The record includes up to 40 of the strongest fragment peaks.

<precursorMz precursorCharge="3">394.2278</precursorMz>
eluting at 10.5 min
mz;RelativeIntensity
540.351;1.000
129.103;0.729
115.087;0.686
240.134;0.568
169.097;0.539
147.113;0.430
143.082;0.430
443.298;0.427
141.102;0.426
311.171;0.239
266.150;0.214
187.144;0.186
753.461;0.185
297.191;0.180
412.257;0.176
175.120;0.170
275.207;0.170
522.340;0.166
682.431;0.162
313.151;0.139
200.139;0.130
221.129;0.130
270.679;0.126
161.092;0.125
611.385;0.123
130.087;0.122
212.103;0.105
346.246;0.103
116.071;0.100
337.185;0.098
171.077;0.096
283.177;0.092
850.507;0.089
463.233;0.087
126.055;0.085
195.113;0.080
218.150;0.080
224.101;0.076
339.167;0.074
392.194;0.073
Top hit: AASTPAAAPPAKK, firm
Chemical formula: C52H89N15O16
Mass error: +0.3 ppm
Bond coverage: 10 of 12
From protein: Large ribosomal subunit protein eL22 (RpL22, P50887)
Protein's organism: Drosophila melanogaster
Precursor neutral mass: 1179.662 Da
Order not fixed by the main ion series: S3-T4
Marked peaks: 147.113 y1 +K, 275.207 y2 +K, 346.246 y3 +A, 443.298 y4 +P, 540.351 y5 +P, 270.679 y5(2+), 611.385 y6 +A, 682.431 y7 +A, 753.461 y8 +A, 850.507 y9 +P, 143.082 b2 +AA, 129.103 y1-18, 130.087 y1-17, 212.103 b3-18, 313.151 b4-18, 115.087 a2, 141.102 internal PA-28, 169.097 internal PA, 195.113 internal PP, 200.139 internal AK, 240.134 internal PAA, 266.150 internal APP, 297.191 internal PAK, 311.171 internal PAAA, 337.185 internal AAPP

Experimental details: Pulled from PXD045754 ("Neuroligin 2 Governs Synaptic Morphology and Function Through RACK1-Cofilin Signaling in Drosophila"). The biological material was derived from Drosophila melanogaster. The sample: extract: affinity pull-down. The protease used was trypsin. Run on Q Exactive, fragmented with HCD.